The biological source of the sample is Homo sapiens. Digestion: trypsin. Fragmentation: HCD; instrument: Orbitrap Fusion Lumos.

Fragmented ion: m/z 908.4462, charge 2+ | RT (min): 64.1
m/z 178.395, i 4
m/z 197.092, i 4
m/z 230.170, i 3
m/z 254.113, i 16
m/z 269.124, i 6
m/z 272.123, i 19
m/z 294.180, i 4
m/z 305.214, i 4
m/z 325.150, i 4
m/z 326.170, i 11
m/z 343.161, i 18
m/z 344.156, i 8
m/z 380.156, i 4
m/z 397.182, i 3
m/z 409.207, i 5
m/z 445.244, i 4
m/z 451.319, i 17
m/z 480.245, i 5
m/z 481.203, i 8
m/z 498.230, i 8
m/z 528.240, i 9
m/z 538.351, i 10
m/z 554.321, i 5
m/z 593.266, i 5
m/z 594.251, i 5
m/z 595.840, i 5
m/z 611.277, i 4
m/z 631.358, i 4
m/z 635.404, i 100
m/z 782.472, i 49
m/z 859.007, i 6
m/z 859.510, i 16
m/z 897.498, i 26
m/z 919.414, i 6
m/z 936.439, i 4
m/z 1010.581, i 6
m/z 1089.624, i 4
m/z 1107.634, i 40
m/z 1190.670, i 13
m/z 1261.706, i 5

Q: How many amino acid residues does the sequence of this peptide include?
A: 14 residues long.

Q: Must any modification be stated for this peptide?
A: Yes; acetylation on the N-terminus, phosphorylation on T7 and a TMTpro tag on K14.

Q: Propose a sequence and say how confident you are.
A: {"(+42.01)-ATGANAT(+79.97)PLDFPSK(+304.21)": "confident"}

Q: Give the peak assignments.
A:
| m/z | ion |
|---|---|
| 451.319 | y1 |
| 538.351 | y2 |
| 635.404 | y3 |
| 782.472 | y4 |
| 897.498 | y5 |
| 1010.581 | y6 |
| 1107.634 | y7 |
| 554.321 | y7++ |
| 272.123 | b3 |
| 343.161 | b4 |
| 528.240 | b6 |
| 1089.624 | y7-H2O |
| 1190.670 | y8-H3PO4 |
| 595.840 | y8-H3PO4++ |
| 1261.706 | y9-H3PO4 |
| 631.358 | y9-H3PO4++ |
| 197.092 | b2-H2O |
| 254.113 | b3-H2O |
| 325.150 | b4-H2O |
| 611.277 | b7-H3PO4 |
| 936.439 | b10-H3PO4 |
| 326.170 | int. PLD |
| 344.156 | int. TGAN |
| 305.214 | intact tag |

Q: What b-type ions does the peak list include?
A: b3, b4 and b6.

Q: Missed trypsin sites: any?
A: Count: 0.